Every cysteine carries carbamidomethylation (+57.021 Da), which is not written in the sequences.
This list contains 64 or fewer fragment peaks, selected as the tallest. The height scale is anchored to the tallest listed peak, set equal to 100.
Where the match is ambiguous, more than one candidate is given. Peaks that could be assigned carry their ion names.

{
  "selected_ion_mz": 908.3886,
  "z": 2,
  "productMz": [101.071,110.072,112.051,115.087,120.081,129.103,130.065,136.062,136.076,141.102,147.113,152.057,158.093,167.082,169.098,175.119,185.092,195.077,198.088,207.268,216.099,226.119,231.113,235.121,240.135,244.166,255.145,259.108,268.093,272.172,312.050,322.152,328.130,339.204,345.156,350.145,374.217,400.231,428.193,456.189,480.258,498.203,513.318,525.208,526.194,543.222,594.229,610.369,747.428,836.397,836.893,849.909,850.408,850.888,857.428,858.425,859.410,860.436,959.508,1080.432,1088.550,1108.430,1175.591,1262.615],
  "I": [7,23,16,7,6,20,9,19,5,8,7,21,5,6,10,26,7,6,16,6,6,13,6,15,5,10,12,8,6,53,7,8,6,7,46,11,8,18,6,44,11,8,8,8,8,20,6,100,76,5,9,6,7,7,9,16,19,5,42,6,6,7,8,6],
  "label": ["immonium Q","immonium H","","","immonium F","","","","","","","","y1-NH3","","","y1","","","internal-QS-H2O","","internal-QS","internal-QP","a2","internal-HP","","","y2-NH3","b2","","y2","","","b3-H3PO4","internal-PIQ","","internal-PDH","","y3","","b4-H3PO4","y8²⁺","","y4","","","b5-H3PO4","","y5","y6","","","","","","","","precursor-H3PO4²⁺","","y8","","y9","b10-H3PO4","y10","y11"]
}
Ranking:
- (pyro)-QFS(ph)QSSEPDHPIQPR, 95%
Molecular formula: C75H111N22O29P; Monoisotopic mass: 1814.7625 Da; Precursor error: +0.1 ppm; Taxon: Neurospora crassa; Order not shown by the fragments: Q1-F2, S3-Q4, P8-D9

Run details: Sample: Neurospora crassa. Conditions of this sample: strain: FGSC 2489; genotype: wild type; medium: Vogel's salts, pre-grown on 2% sucrose; treatment: D-galacturonic acid + L-rhamnose; dose: 1 mM each; time: 2 minute; extract: IMAC phosphopeptide enrichment. Digest: trypsin. Measured on Q Exactive.